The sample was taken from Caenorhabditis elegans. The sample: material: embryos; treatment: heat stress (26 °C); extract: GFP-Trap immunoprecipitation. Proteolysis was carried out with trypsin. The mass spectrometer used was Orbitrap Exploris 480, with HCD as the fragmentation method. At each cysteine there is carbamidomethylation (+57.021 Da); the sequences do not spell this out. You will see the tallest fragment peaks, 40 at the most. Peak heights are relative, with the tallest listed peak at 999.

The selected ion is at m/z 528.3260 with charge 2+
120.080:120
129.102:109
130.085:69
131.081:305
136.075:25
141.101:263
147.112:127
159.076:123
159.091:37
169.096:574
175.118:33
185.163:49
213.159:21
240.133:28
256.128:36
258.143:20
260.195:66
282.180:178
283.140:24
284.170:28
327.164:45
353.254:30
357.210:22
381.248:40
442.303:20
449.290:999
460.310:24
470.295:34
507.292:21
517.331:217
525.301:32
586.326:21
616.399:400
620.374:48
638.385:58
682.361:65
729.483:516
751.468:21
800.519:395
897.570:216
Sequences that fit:
1. SAPAIVGSLIK | 99%
PTMs: none
Molecular formula: C48H86N12O14
Monoisotopic mass: 1054.6386 Da
Precursor mass error: -1.1 ppm
Bonds covered: 8 of 10
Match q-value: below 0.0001
Protein: Cullin-1 (cul-1, Q17389)
Organism: Caenorhabditis elegans
Stretches of unproven order: S1-A2, S8-L9
Assigned peaks: y1-H2O (129.10) | y1-NH3 (130.09) | a2 (131.08) | internal AP-CO (141.10) | y1 (147.11) | b2 (159.08) | internal AP (169.10) | internal IV-CO (185.16) | internal IV (213.16) | internal APA (240.13) | b3 (256.13) | internal GSL (258.14) | y2 (260.20) | internal PAI (282.18) | b4 (327.16) | internal IVGS (357.21) | internal PAIV (381.25) | y4-H2O (442.30) | y9++ (449.29) | y4 (460.31) | y5 (517.33) | internal PAIVGS (525.30) | y6 (616.40) | y7 (729.48) | y8 (800.52) | y9 (897.57)